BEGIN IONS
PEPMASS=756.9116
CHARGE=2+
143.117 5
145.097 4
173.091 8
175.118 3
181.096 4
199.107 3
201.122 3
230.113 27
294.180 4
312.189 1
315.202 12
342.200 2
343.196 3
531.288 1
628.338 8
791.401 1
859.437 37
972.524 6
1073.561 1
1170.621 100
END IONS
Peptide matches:
* TAGIPTLPWSGSGLR - firm, 99%
Modified residues: none
Precursor mass error: -0.6 ppm
Explained intensity: 91%
Cleavages seen: 7 of 14
Protein: Acetyl-CoA carboxylase 1 (ACACA, Q13085)
Residues: 252-266
Fragment matches: 175.118 -> y1+; 859.437 -> y8+; 972.524 -> y9+; 1073.561 -> y10+; 1170.621 -> y11+; 173.091 -> b2+; 230.113 -> b3+; 343.196 -> b4+; 145.097 -> a2+; 315.202 -> a4+; 181.096 -> int. PT-H2O; 199.107 -> int. PT; 294.180 -> int. IPT-H2O; 312.189 -> int. IPT

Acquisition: The sample was prepared from Homo sapiens. Sample conditions: strain: LS174T; material: colon epithelial cell line. enzyme=trypsin. The instrument was Q Exactive. Fragments with a clear isotope pattern were recalculated as singly charged ions.